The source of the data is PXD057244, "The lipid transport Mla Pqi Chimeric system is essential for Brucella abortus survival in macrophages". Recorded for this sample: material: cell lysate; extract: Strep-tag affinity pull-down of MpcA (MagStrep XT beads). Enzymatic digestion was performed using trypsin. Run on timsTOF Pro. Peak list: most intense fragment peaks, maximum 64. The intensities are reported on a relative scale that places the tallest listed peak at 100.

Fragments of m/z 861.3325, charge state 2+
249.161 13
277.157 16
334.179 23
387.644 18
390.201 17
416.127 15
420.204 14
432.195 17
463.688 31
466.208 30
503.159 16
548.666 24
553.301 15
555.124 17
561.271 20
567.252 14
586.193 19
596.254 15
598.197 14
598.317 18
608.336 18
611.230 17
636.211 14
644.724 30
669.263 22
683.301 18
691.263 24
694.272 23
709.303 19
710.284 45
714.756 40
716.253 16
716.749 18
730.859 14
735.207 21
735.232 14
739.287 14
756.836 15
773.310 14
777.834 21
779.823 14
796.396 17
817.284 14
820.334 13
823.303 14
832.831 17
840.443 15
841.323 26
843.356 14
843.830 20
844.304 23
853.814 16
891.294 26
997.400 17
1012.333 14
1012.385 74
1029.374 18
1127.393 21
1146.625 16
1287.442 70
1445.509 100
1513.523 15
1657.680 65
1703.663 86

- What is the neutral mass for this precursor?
  1720.650 Da, found by subtracting 1.00728 from the m/z and multiplying the difference by 2.

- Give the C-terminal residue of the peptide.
  Residue: arginine (R).

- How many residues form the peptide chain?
  A total of 15 residues.

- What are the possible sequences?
  1) YLGTC[Carbamidomethyl]DGNMDEGSM[Oxidation]R	0.95

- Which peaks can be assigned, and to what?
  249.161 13 a2
277.157 16 b2
334.179 23 b3
387.644 18 unknown
390.201 17 unknown
416.127 15 unknown
420.204 14 unknown
432.195 17 int LGTC[Carbamidomethyl]
463.688 31 unknown
466.208 30 y4
503.159 16 unknown
548.666 24 unknown
553.301 15 unknown
555.124 17 unknown
561.271 20 unknown
567.252 14 unknown
586.193 19 unknown
596.254 15 unknown
598.197 14 unknown
598.317 18 unknown
608.336 18 unknown
611.230 17 unknown
636.211 14 unknown
644.724 30 unknown
669.263 22 unknown
683.301 18 unknown
691.263 24 unknown
694.272 23 unknown
709.303 19 unknown
710.284 45 b6
714.756 40 y13-NH3^2+
716.253 16 unknown
716.749 18 unknown
730.859 14 unknown
735.207 21 unknown
735.232 14 unknown
739.287 14 unknown
756.836 15 unknown
773.310 14 unknown
777.834 21 unknown
779.823 14 unknown
796.396 17 unknown
817.284 14 unknown
820.334 13 unknown
823.303 14 y7-H2O
832.831 17 unknown
840.443 15 unknown
841.323 26 y7
843.356 14 unknown
843.830 20 unknown
844.304 23 unknown
853.814 16 unknown
891.294 26 unknown
997.400 17 unknown
1012.333 14 unknown
1012.385 74 b9
1029.374 18 unknown
1127.393 21 b10
1146.625 16 unknown
1287.442 70 y11
1445.509 100 y13
1513.523 15 unknown
1657.680 65 unknown
1703.663 86 unknown

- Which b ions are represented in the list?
  b2, b3, b6, b9 and b10.

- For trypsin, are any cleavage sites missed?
  No missed sites.